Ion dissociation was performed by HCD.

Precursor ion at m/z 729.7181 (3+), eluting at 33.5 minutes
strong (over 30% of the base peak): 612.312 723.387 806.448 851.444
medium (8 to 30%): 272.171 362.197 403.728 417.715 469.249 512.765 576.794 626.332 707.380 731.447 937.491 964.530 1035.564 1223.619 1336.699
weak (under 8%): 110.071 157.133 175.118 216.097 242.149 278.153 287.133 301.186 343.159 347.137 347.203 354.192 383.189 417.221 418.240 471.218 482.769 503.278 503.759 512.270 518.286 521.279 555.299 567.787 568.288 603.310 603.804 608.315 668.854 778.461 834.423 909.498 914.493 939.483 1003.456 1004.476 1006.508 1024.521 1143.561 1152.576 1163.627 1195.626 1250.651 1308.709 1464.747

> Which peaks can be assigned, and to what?
175.118 y1 +R, 347.203 y3 +TA, 418.240 y4 +A, 555.299 y5 +H, 278.153 y5 2+, 626.332 y6 +A, 723.387 y7 +P, 362.197 y7 2+, 851.444 y8 +Q, 964.530 y9 +I, 482.769 y9 2+, 1035.564 y10 +A, 518.286 y10 2+, 1163.627 y11 +Q, 1250.651 y12 +S, 608.315 b6, 707.380 b7 +V, 354.192 b7 2+, 806.448 b8 +V, 403.728 b8 2+, 937.491 b9 +M, 469.249 b9 2+, 1024.521 b10 +S, 512.765 b10 2+, 1152.576 b11 +Q, 576.794 b11 2+, 1223.619 b12 +A, 612.312 b12 2+, 1336.699 b13 +I, 668.854 b13 2+, 1464.747 b14 +Q, 834.423 y8-NH3, 417.221 y8-H2O 2+, 417.715 y8-NH3 2+, 1006.508 b10-H2O, 503.759 b10-H2O 2+, 567.787 b11-H2O 2+, 603.310 b12-H2O 2+, 603.804 b12-NH3 2+, 909.498 a9, 1195.626 a12, 1308.709 a13, 216.097 int. SQ, 242.149 int. IQ, 287.133 int. SQA, 347.137 int. MSQ, 383.189 int. PGEV, 110.071 H immonium, 568.288 b11-H2O 2+ isotope

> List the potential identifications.
  RPAPGEVVMSQAIQPAHATAR (99%)

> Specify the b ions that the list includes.
b6, b7, b8, b9, b10, b11, b12, b13 and b14.

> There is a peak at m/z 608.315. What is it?
The signal at m/z 608.315 is annotated b6: the first 6 residues (RPAPGE), charge 1+.